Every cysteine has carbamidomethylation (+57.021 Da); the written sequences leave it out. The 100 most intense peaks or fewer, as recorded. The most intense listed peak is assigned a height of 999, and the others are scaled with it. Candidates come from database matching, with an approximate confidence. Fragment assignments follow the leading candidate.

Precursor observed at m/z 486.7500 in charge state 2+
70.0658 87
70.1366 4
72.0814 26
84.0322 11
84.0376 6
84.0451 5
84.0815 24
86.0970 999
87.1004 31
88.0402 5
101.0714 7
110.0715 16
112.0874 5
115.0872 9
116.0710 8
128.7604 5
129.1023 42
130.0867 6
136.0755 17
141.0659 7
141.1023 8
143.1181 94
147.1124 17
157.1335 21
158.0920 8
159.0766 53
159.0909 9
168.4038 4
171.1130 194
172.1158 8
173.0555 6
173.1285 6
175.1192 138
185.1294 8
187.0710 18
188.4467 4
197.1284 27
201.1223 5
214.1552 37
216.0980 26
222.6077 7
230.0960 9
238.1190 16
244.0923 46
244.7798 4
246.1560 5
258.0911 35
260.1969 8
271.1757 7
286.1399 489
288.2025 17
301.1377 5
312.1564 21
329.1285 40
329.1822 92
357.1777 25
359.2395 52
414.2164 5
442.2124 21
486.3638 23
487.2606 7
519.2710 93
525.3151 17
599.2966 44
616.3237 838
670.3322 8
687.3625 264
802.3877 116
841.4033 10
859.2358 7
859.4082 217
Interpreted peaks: 175.1192 -> y1, 288.2025 -> y2, 359.2395 -> y3, 519.2710 -> y4, 616.3237 -> y5, 687.3625 -> y6, 802.3877 -> y7, 859.4082 -> y8, 171.1130 -> b2, 286.1399 -> b3, 357.1777 -> b4, 158.0920 -> y1-NH3, 271.1757 -> y2-NH3, 599.2966 -> y5-NH3, 670.3322 -> y6-NH3, 841.4033 -> y8-H2O, 143.1181 -> a2, 329.1822 -> a4, 157.1335 -> internal-AI-CO, 159.0766 -> internal-DA-CO, 173.0555 -> internal-GD, 185.1294 -> internal-AI, 187.0710 -> internal-DA, 230.0960 -> internal-PC-CO, 244.0923 -> internal-GDA, 258.0911 -> internal-PC, 329.1285 -> internal-APC, 442.2124 -> internal-PCAI, 70.0658 -> P immonium, 86.0970 -> L/I immonium, 88.0402 -> D immonium, 112.0874 -> R-NH3 immonium, 87.1004 -> L/I immonium isotope, 172.1158 -> b2 isotope
Peptide: LGDAPCAIR
ID confidence: 99%
Modified residues: only the fixed ones
Calculated monoisotopic mass: 971.4859 Da
Matched intensity: 90%
Observed mass: 971.485 Da

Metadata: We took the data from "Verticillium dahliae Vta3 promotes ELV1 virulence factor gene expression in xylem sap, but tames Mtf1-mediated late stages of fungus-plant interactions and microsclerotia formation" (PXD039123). Taxon: Verticillium dahliae JR2. Sample conditions: strain: JR2; material: mycelium; medium: potato dextrose medium; time: 5 days growth; extract: GFP-Trap pull-down eluate. Proteins were cut into peptides with trypsin. Acquisition was done on Q Exactive HF. These are deconvoluted peaks, so an ion of higher charge, the precursor included, can appear at its 1+ m/z.